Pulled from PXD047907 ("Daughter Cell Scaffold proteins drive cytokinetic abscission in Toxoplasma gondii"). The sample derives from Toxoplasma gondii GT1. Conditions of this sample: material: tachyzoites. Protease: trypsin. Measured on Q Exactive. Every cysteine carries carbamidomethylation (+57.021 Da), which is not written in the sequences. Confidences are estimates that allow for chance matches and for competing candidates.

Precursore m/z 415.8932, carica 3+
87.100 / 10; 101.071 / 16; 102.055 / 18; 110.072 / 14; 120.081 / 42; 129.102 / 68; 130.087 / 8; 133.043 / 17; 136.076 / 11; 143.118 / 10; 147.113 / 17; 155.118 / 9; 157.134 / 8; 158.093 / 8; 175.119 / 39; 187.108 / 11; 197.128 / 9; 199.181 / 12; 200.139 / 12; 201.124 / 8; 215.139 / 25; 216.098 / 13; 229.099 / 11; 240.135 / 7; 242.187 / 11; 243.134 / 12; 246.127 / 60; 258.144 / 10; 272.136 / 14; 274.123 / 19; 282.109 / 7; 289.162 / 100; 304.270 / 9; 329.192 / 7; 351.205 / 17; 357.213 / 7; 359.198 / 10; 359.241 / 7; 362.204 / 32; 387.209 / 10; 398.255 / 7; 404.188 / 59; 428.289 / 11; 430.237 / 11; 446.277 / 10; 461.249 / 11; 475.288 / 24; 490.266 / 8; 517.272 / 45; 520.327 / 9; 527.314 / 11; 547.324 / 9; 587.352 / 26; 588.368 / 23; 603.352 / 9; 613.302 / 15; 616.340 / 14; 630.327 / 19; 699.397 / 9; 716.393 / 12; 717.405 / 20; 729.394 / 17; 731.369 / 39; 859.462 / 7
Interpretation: CLLKDVLDNR (99%)
Elemental formula: C52H92N16O17S
Calculated monoisotopic mass: 1244.6547 Da
Precursor error: +2.5 ppm
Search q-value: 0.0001
Protein match: MIF4G domain-containing protein (TGGT1_269180, S7WKZ1)
Location: 2308-2317
Taxon: Toxoplasma gondii
Measured neutral mass: 1244.658 Da
Peak labels: 289.162 = y2; 246.127 = a2; 404.188 = y3; 517.272 = y4; 175.119 = y1; 731.369 = y6; 630.327 = b5; 274.123 = b2; 729.394 = b6; 133.043 = a1; 613.302 = b5-NH3; 616.340 = y5; 272.136 = y2-NH3; 242.187 = internal LK; 430.237 = y7²⁺; 387.209 = b3; 158.093 = y1-NH3; 357.213 = internal LKD; 859.462 = y7